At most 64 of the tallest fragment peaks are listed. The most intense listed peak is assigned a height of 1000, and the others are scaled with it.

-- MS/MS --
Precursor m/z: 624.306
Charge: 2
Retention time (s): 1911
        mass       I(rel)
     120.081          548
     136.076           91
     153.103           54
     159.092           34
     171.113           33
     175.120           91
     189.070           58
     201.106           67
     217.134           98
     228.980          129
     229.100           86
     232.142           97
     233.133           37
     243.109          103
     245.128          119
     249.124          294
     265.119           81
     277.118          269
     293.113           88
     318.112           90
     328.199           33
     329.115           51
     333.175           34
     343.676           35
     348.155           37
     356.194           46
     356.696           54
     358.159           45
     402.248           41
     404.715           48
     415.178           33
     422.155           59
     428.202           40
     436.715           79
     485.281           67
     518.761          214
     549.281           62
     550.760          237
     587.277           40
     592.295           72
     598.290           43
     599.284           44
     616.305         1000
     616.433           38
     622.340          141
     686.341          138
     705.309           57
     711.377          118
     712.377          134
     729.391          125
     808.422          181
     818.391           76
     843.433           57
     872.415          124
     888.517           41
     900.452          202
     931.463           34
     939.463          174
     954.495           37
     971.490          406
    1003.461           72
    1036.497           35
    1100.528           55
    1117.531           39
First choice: FEAGNIPTGEGR (0.99)
PTMs: none
Explained intensity: 49%
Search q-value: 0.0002
Stretches of unproven order: P7-E10
Ions assigned:
175.12 y1
232.14 y2
616.31 y6
729.39 y7
843.43 y8
900.45 y9
971.49 y10
1100.53 y11
277.12 b2
348.16 b3
598.29 y6-H2O
599.28 y6-NH3
711.38 y7-H2O
356.19 y7-H2O 2+
249.12 a2
243.11 internal AGN
120.08 imm F
Looks chimeric with: MGEIINEEDAK/2 at m/z 624.79, with b2 189.07, b3 318.11, y3 333.18, y6 705.31, y7 818.39, y10 1117.53

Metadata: The sample: organism: Metallosphaera javensis; material: whole cells; treatment: none (host monoculture). Proteins were proteolysed with trypsin. Which instrument and fragmentation? Orbitrap Exploris 480 and HCD.